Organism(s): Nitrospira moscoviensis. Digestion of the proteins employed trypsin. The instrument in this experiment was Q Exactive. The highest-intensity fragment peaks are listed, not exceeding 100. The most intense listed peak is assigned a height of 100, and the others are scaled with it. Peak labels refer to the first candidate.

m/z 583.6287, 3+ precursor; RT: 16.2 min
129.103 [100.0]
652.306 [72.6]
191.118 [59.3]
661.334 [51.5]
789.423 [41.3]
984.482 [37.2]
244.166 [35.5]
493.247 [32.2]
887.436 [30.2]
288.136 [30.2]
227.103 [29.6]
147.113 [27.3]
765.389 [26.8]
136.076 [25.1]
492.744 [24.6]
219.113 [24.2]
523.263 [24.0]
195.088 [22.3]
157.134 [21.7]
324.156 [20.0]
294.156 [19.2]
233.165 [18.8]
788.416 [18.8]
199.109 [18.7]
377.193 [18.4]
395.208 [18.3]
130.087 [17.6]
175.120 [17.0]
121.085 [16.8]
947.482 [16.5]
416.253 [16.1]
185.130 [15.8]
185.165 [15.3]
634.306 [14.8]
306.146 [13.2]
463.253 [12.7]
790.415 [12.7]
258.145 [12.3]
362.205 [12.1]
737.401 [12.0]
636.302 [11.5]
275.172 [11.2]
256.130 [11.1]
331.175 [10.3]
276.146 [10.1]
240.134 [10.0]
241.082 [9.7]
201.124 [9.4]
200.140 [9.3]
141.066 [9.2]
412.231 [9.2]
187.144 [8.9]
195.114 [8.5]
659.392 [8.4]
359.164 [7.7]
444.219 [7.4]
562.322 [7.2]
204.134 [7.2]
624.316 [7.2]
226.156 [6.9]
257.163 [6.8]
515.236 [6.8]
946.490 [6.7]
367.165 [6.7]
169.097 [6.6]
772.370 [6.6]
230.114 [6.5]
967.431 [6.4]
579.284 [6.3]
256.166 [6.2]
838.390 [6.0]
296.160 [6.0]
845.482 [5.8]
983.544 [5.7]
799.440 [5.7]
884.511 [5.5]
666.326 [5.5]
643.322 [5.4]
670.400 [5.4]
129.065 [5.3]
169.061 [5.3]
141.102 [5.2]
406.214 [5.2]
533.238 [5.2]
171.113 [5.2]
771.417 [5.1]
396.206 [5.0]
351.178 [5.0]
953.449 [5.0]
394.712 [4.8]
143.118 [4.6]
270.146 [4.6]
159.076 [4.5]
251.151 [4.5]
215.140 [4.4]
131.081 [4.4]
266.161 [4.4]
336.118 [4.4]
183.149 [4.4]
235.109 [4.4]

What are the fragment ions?
y(1)	147.113
y(2)	275.172
y(3)	406.214
y(4)	493.247
y(6)	661.334
y(6)++	331.175
y(8)	887.436
y(8)++	444.219
y(9)	984.482
y(9)++	492.744
b(2)	195.088
b(3)	294.156
b(4)	395.208
b(5)	523.263
b(6)	652.306
b(7)	765.389
y(1)-H2O	129.103
y(1)-NH3	130.087
y(2)-H2O	257.163
y(2)-NH3	258.145
y(6)-H2O	643.322
y(7)-H2O	772.370
b(3)-H2O	276.146
b(4)-H2O	377.193
a(3)	266.161
a(6)	624.316
a(7)	737.401
int PAS	256.130
int PPE-H2O	306.146
int PPE	324.156

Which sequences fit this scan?
HGVTQELPPEPASMQK (prob. 0.99)

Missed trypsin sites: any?
None were missed.

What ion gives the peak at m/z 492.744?
The peak at m/z 492.744 comes from y(9)++, that is, the last 9 residues (PPEPASMQK), charge 2+.